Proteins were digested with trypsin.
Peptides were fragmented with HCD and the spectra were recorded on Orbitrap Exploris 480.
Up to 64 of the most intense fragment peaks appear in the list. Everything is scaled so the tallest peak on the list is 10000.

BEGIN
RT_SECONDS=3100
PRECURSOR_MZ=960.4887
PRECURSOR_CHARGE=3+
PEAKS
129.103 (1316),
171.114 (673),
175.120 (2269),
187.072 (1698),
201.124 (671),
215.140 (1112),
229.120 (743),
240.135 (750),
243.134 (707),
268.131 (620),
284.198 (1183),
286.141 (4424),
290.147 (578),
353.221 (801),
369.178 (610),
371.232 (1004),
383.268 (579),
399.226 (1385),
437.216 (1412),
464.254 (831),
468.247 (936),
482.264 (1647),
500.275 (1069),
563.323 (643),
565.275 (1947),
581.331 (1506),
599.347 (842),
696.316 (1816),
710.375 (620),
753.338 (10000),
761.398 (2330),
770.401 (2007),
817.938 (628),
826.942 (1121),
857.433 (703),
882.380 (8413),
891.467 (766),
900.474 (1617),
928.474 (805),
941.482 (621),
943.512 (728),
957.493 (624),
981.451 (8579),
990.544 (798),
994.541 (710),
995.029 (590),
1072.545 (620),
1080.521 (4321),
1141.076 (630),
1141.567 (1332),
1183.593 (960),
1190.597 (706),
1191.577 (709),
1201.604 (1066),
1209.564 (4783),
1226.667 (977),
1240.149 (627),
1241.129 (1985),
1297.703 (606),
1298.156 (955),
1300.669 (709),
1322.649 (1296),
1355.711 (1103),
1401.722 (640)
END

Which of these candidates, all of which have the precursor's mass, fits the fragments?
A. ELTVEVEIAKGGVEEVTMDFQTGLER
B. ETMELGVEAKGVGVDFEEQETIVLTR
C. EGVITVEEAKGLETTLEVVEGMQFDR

Answer: C

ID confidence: 99%
Peaks accounted for: 171.114 internal GL, 175.120 y1, 187.072 b2, 201.124 internal TV, 215.140 internal IT, 229.120 internal VE, 243.134 internal LE, 268.131 b3-H2O, 286.141 b3, 290.147 y2, 371.232 a4, 399.226 b4, 437.216 y3, 482.264 b5-H2O, 500.275 b5, 565.275 y4, 581.331 b6-H2O, 599.347 b6, 696.316 y5, 710.375 b7-H2O, 753.338 y6, 770.401 b15-H2O(2+), 826.942 b16-H2O(2+), 857.433 b8, 882.380 y7, 891.467 b17-H2O(2+), 900.474 b17(2+), 928.474 b9, 981.451 y8, 990.544 b19-H2O(2+), 1080.521 y9, 1190.597 y21(2+), 1209.564 y10, 1226.667 b12, 1241.129 y22(2+), 1322.649 y11, 1355.711 b13